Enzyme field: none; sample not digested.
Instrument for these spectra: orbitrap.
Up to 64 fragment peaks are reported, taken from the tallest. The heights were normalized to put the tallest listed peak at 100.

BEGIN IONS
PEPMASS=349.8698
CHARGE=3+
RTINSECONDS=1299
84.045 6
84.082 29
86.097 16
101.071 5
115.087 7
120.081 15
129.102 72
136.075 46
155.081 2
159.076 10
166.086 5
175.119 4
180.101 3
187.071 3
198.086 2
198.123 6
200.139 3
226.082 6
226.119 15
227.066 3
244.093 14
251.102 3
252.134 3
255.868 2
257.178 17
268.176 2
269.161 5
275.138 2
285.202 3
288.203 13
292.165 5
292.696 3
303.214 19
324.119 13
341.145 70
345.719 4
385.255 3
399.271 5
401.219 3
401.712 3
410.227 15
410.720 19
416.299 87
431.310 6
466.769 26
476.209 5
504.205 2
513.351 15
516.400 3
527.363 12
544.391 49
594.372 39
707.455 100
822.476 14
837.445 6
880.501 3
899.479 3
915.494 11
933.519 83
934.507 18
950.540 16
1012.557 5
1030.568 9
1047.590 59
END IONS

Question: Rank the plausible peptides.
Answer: PQDYKKRL
How sure: firm, 99%

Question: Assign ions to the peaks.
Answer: 707.46 y5, 416.30 y3, 933.52 y7-NH3, 341.15 b3, 1047.59 precursor, 544.39 y4, 136.08 Y immonium, 84.08 K-NH3 immonium, 466.77 y7-H2O(2+), 950.54 y7, 86.10 L/I immonium, 226.12 b2, 244.09 internal QD, 822.48 y6, 324.12 b3-NH3, 288.20 y2, 527.36 y4-NH3, 198.12 a2, 84.05 Q-NH3 immonium, 399.27 y3-NH3, 292.17 internal YK, 101.07 Q immonium, 345.72 y5-NH3(2+), 285.20 internal KR, 899.48 b7-NH3, 200.14 y3-NH3(2+), 504.21 b4

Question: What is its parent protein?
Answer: Catenin beta-1 (CTNNB1, P35222), residues 667 to 674.

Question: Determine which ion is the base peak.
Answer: m/z 707.455 corresponds to y5, i.e. the last 5 residues (YKKRL), charge 1+.

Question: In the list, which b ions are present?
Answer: b2, b3 and b4.

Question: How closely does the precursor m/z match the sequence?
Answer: Expected m/z 349.8697; deviation +0.3 ppm.